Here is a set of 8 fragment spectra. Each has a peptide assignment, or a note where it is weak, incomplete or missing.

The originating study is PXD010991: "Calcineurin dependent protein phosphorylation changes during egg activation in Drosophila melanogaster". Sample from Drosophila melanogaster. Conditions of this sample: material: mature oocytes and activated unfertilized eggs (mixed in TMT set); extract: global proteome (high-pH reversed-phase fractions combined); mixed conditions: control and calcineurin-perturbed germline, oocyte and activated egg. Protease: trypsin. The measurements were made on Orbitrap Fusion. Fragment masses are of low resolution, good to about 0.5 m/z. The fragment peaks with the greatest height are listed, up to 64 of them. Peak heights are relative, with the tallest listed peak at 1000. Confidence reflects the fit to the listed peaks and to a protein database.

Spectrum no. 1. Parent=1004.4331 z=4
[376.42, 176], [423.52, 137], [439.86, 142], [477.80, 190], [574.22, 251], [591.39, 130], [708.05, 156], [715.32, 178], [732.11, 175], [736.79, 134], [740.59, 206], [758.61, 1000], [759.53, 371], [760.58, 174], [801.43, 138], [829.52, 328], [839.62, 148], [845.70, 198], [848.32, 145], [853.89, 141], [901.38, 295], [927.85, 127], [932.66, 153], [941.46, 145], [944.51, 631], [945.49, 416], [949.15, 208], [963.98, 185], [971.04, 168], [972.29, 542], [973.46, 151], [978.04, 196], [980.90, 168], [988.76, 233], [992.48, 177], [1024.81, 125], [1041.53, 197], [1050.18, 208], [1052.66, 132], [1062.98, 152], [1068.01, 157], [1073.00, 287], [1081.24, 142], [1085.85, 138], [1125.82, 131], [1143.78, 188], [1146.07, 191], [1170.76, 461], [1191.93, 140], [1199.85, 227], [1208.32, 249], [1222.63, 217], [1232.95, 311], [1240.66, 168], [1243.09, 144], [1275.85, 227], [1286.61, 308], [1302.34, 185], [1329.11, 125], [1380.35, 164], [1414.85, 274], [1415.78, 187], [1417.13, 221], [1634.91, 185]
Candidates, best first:
#1 [TMT6plex]-IQNDEDPEDEGEEDGDGDGS[Phospho]GAELANNSSPSPTK[TMT6plex] isolated at M+1 [low, 55%]
#2 [TMT6plex]-IQNDEDPEDEGEEDGDGDGSGAELANNS[Phospho]SPSPTK[TMT6plex] isolated at M+1 [very low, 15%]
#3 [TMT6plex]-IQNDEDPEDEGEEDGDGDGSGAELANNSS[Phospho]PSPTK[TMT6plex] isolated at M+1 [very low, 10%]
#4 none of these [very low, 20%]
Fragment assignments for the first candidate:
  376.42 y1+ +K[TMT6plex]
  758.61 y5+
  845.70 y6+ +S
  423.52 y6++
  932.66 y7+ +S
  971.04 y17++
  1085.85 y20++ +GDG
  829.52 b5+
  944.51 b6+ +D
  1041.53 b7+ +P
  1170.76 b8+ +E
  1414.85 b10+ +DE
  740.59 y5-H2O+
  1286.61 b23-H3PO4++
  759.53 y5+ 13C
  945.49 b6+ 13C
  1415.78 b10+ 13C

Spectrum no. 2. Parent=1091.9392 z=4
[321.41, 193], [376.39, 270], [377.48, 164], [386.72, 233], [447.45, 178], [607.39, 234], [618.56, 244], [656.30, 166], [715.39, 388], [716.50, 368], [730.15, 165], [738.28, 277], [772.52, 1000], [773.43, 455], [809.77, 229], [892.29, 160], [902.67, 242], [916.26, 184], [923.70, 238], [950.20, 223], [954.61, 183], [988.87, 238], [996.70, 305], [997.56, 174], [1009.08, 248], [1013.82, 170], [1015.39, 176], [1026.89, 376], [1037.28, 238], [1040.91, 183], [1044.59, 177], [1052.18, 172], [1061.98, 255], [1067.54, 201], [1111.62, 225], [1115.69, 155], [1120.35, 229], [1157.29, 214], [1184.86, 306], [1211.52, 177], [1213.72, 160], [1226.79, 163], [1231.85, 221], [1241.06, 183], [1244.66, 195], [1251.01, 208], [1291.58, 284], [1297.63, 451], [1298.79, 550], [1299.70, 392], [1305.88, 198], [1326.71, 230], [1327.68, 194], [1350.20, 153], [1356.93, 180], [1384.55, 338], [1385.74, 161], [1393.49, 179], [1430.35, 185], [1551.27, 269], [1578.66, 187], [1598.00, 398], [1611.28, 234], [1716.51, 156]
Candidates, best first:
#1 [TMT6plex]-YDQTADDDGS[Phospho]NWDDEDDWSDDNDTYSEIGPGGQK[TMT6plex] isolated at M+1 [very low, 15%]
#2 [TMT6plex]-YDQTADDDGSNWDDEDDWS[Phospho]DDNDTYSEIGPGGQK[TMT6plex] isolated at M+1 [very low, 10%]
#3 [TMT6plex]-YDQTADDDGSNWDDEDDWSDDNDTYS[Phospho]EIGPGGQK[TMT6plex] isolated at M+1 [very low, 5%]
#4 [TMT6plex]-YDQT[Phospho]ADDDGSNWDDEDDWSDDNDTYSEIGPGGQK[TMT6plex] isolated at M+1 [very low, 5%]
#5 none of these [medium, 65%]
Fragment assignments for the first candidate:
  376.39 y1+ +K[TMT6plex]
  618.56 y4+ +GGQ
  715.39 y5+ +P
  772.52 y6+ +G
  923.70 b6+
  954.61 b14++
  996.70 y8-H2O+
  1393.49 b22-H3PO4++ or b11-H3PO4+
  1067.54 precursor-H3PO4++++
  773.43 y6+ 13C
  997.56 y8-H2O+ 13C

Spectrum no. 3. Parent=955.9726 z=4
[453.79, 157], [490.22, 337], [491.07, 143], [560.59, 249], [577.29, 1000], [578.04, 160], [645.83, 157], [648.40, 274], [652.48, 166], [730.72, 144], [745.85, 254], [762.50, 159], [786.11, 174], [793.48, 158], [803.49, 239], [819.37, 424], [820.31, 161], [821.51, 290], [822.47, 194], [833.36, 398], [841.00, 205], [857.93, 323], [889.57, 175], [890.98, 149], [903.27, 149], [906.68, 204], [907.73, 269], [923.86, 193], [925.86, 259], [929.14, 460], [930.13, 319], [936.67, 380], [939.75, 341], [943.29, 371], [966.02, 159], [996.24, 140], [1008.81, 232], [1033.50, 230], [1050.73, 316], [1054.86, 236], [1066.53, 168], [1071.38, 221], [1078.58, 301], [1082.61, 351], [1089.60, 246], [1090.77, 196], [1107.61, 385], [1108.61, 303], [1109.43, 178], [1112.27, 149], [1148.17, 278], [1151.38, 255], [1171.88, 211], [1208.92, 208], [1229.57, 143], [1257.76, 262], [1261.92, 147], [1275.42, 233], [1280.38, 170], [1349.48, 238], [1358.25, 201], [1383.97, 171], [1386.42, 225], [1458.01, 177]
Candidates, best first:
#1 LAGDQTEEQK[TMT6plex]QQQGSAGGNAAGSAAEGSGSGNASNK[TMT6plex] [fairly high, 90%]
Taxon: Drosophila melanogaster
Fragment assignments:
  490.22 y2+ +NK[TMT6plex]
  577.29 y3+ +S
  648.40 y4+ +A
  762.50 y5+ +N
  819.37 y6+ +G
  906.68 y7+ +S
  453.79 y7++
  1050.73 y9+ +SG
  1107.61 y10+ +G
  1054.86 y23++
  793.48 b12++
  857.93 b13++ +Q
  1257.76 b24++
  1386.42 b27++ +AEG
  1033.50 y9-NH3+
  1089.60 y10-H2O+
  491.07 y2+ 13C
  820.31 y6+ 13C
  1090.77 y10-H2O+ 13C
  1108.61 y10+ 13C

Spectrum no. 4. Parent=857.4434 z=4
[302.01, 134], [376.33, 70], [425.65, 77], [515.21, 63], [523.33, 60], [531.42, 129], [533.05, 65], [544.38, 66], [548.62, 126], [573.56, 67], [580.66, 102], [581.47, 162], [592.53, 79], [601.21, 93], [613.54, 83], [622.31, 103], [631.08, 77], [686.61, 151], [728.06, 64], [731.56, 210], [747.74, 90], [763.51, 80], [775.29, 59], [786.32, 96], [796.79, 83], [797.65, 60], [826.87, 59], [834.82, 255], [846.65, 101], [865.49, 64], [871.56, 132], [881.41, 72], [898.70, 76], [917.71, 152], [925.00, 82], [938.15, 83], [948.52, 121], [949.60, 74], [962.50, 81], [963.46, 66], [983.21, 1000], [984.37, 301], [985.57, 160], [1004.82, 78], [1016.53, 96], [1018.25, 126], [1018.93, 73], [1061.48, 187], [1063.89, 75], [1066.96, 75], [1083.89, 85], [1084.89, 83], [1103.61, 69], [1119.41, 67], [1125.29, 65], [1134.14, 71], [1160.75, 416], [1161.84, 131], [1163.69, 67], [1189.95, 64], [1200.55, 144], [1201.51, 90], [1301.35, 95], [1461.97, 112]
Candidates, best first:
#1 [TMT6plex]-LGS[Phospho]PVANLVTEAPTVPVALSPGEAANQEASAR isolated at M+1 [high, 98%]
Taxon: Drosophila melanogaster
Fragment assignments:
  846.65 y8+
  917.71 y9+ +A
  1103.61 y11+ +GE
  1200.55 y12+ +P
  601.21 y12++
  786.32 y16++
  834.82 y17++ +P
  983.21 y20++ +PTV
  1018.93 y21++ +A
  763.51 b5+
  948.52 b7+ +AN
  1160.75 b9+ +LV
  1461.97 b12+ +TEA
  1004.82 b18-H2O++
  1061.48 b19-H2O++ or b8+
  949.60 b7+ 13C
  1161.84 b9+ 13C
  1201.51 y12+ 13C

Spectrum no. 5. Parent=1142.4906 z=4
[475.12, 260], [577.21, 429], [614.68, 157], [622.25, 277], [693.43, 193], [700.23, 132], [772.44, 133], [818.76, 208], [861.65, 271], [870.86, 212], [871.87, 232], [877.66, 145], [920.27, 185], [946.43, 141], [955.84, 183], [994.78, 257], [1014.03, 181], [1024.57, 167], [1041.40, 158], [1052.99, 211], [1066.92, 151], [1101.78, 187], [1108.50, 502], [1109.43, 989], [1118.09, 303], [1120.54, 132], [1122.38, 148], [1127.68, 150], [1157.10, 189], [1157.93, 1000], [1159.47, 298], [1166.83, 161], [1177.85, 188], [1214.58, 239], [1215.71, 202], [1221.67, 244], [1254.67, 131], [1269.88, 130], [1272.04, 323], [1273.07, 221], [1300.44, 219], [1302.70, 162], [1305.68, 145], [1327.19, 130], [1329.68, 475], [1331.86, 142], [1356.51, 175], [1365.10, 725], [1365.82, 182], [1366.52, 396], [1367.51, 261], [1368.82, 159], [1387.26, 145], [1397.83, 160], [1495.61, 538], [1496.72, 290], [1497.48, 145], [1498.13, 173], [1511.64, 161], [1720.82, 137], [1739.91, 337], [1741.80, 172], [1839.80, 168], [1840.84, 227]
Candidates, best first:
#1 [TMT6plex]-NMFAM[Oxidation]S[Phospho]DDEEDEVADDLPN[Deamidated]DS[Phospho]EEEEK[TMT6plex]EQLSNK[TMT6plex] [low, 40%]
#2 [TMT6plex]-NMFAM[Oxidation]S[Phospho]DDEEDEVADDLPNDS[Phospho]EEEEK[TMT6plex]EQLSNK[TMT6plex] isolated at M+1 [very low, 20%]
#3 [TMT6plex]-NMFAM[Oxidation]S[Phospho]DDEEDEVADDLPNDS[Phospho]EEEEK[TMT6plex]EQ[Deamidated]LSNK[TMT6plex] [very low, 15%]
#4 [TMT6plex]-NMFAM[Oxidation]S[Phospho]DDEEDEVADDLPNDSEEEEK[TMT6plex]EQLS[Phospho]NK[TMT6plex] isolated at M+1 [very low, 15%]
Fragment assignments for the first candidate:
  577.21 y3+ +SNK[TMT6plex]
  1157.93 y15++
  1214.58 y16++ +L
  1272.04 y17++ +D
  1329.68 y18++ +D
  475.12 b2+ +[TMT6plex]-NM
  622.25 b3+ +F
  693.43 b4+ +A
  1122.38 b7+ +M[Oxidation]S[Phospho]D
  1366.52 b9+ +DE
  1495.61 b10+ +E
  1024.57 b7-H3PO4+
  1109.43 y14++ or y15-H3PO4++
  1118.09 precursor-H3PO4++++
  1367.51 b9+ 13C
  1496.72 b10+ 13C

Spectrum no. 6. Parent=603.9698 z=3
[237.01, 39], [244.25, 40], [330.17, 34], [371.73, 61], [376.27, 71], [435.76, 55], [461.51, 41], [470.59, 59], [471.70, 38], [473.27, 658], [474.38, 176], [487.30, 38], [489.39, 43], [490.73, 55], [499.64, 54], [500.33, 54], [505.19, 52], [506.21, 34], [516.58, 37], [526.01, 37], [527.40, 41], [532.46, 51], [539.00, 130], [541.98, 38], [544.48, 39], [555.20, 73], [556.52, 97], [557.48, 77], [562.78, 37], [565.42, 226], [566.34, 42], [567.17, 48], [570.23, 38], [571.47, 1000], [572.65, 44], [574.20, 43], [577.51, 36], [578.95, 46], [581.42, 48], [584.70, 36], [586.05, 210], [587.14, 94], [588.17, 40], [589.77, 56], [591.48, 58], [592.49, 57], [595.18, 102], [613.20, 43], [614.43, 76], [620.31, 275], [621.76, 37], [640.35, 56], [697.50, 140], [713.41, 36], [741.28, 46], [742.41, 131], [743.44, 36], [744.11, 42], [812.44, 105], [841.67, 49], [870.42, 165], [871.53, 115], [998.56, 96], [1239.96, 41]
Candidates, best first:
#1 [TMT6plex]-QQQQQQN[Deamidated]GS[Phospho]PK[TMT6plex] [fairly high, 90%]
Taxon: Drosophila melanogaster
Fragment assignments:
  376.27 y1+ +K[TMT6plex]
  473.27 y2+ +P
  640.35 y3+ +S[Phospho]
  697.50 y4+ +G
  812.44 y5+ +N[Deamidated]
  614.43 b3+ +[TMT6plex]-QQQ
  742.41 b4+ +Q
  870.42 b5+ +Q
  435.76 b5++
  998.56 b6+ +Q
  586.05 b8++ +N[Deamidated]G
  620.31 b9-H3PO4++
  330.17 a1+
  571.47 precursor-H3PO4+++
  474.38 y2+ 13C
  743.44 b4+ 13C
  871.53 b5+ 13C

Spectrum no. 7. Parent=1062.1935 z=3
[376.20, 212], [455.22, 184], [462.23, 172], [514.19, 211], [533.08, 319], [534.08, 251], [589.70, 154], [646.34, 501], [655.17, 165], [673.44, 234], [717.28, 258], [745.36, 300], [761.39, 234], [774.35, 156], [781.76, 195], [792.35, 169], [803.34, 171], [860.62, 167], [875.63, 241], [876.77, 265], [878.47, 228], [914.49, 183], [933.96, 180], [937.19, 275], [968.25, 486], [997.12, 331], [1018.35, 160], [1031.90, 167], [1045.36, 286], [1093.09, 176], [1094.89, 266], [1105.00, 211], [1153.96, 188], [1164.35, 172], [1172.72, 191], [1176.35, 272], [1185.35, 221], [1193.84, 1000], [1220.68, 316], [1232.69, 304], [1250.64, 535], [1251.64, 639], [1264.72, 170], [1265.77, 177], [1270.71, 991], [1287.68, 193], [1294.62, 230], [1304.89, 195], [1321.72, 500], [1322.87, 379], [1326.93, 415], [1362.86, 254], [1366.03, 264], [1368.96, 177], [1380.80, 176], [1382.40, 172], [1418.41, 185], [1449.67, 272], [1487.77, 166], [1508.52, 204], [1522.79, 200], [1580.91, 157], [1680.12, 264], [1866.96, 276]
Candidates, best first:
#1 [TMT6plex]-PDFSPYESNGGSIVAIAGDDFAVIAADTR [fairly high, 90%]
Taxon: Drosophila melanogaster
Termini: one end was not made by the enzyme
Fragment assignments:
  462.23 y4+
  533.08 y5+ +A
  646.34 y6+ +I
  745.36 y7+ +V
  1193.84 y11+
  1250.64 y12+ +G
  1321.72 y13+ +A
  803.34 y16++ +VAI
  1380.80 b11+
  1580.91 b13+ +SI
  968.25 b17++
  1185.35 b21++
  1220.68 b22++ +A
  1326.93 b24++ +VI
  1449.67 b12-H2O+
  1322.87 y13+ 13C

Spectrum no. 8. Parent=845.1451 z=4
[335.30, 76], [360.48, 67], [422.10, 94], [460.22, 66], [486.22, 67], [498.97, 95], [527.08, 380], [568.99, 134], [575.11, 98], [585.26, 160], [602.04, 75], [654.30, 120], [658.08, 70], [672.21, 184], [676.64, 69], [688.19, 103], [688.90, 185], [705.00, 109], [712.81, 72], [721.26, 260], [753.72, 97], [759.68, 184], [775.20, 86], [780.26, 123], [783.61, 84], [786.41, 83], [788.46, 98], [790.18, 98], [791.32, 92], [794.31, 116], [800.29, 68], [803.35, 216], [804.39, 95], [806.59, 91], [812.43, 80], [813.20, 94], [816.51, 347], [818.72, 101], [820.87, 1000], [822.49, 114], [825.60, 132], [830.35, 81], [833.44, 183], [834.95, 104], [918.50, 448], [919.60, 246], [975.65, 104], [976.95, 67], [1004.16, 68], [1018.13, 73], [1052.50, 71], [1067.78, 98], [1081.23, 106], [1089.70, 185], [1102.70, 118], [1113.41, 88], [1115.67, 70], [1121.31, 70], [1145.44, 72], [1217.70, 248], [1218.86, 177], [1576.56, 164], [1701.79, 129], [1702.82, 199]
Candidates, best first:
#1 [TMT6plex]-QGAVSMN[Deamidated]GQNGTAEGS[Phospho]PQK[TMT6plex]YEEDRER [medium, 75%]
#2 [TMT6plex]-QGAVSMNGQN[Deamidated]GTAEGS[Phospho]PQK[TMT6plex]YEEDRER [very low, 15%]
Taxon: Drosophila melanogaster
Fragment assignments for the first candidate:
  460.22 y3+ +RER
  575.11 y4+ +D
  833.44 y6+ +EE
  498.97 y7++ +Y
  790.18 y10++ +PQK[TMT6plex]
  1052.50 y15++
  1081.23 y16++ +G
  721.26 y16+++
  486.22 b3+ +[TMT6plex]-QGA
  585.26 b4+ +V
  672.21 b5+ +S
  803.35 b6+ +M
  918.50 b7+ +N[Deamidated]
  975.65 b8+ +G
  1217.70 b10+ +QN
  788.46 b14++
  654.30 b5-H2O+
  786.41 b6-NH3+
  1701.79 b16-H3PO4+
  820.87 precursor-H3PO4++++
  804.39 b6+ 13C
  919.60 b7+ 13C
  1218.86 b10+ 13C